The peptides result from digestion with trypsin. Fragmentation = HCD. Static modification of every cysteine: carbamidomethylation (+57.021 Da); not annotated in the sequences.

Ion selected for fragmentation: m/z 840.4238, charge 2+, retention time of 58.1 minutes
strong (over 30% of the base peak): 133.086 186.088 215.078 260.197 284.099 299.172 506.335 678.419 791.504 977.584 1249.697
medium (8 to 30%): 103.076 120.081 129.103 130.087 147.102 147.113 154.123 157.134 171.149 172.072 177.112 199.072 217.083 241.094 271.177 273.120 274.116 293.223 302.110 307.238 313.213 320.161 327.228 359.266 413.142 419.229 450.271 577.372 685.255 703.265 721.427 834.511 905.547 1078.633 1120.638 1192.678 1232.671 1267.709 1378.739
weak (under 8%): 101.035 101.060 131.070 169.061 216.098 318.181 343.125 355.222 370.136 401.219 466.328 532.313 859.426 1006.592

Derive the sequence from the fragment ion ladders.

Given a precursor m/z of 840.4238 and a charge of 2+, the neutral mass equals 1678.833 Da.

Reading from the C-terminal end, the y series starts at water plus a proton (19.018):
y1 147.113: +128.095 = K
y2 260.197: +113.084 = L/I
y3 359.266: +99.069 = V
y4 506.335: +147.069 = F
y5 577.372: +71.037 = A
y6 678.419: +101.047 = T
y7 791.504: +113.085 = L/I
y8 977.584: +186.080 = W
y9 1078.633: +101.049 = T
y10 1192.678: +114.045 = N
y11 1249.697: +57.019 = G
y12 1378.739: +129.042 = E
Intact peptide (MH+) less the final y ion: 301.10 = a gap consistent with D + W

The b ladder begins at 1.007 (a proton) and is read from the N-terminus:
b1 101.035: +100.028 = G with the terminal +43.01
b2 215.078: +114.043 = N
b3 302.110: +87.032 = S
b? 703.265: +401.155 = residues not identified by this step

We match the spectrum to [+43.0058]-GNSEGNTWLTAFVLK, calculated mass 1678.831 Da. Caveat: nothing in these steps tells L from I.

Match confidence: fairly high
Annotation:
| m/z | ion |
|---|---|
| 101.04 | b1 |
| 120.08 | F immonium |
| 129.10 | y1-18 |
| 130.09 | y1-17 |
| 147.11 | y1 |
| 172.07 | internal GN |
| 199.07 | internal SE-18 |
| 215.08 | b2 |
| 216.10 | internal NT |
| 217.08 | internal SE |
| 260.20 | y2 |
| 273.12 | internal GNT |
| 274.12 | a3 |
| 284.10 | b3-18 |
| 302.11 | b3 |
| 318.18 | internal AFV |
| 320.16 | internal TAF |
| 359.27 | y3 |
| 401.22 | internal TWL |
| 413.14 | b4-18 |
| 419.23 | internal TAFV |
| 506.34 | y4 |
| 577.37 | y5 |
| 678.42 | y6 |
| 685.26 | b7-18 |
| 703.27 | b7 |
| 791.50 | y7 |
| 977.58 | y8 |
| 1078.63 | y9 |
| 1192.68 | y10 |
| 1232.67 | y11-17 |
| 1249.70 | y11 |
| 1378.74 | y12 |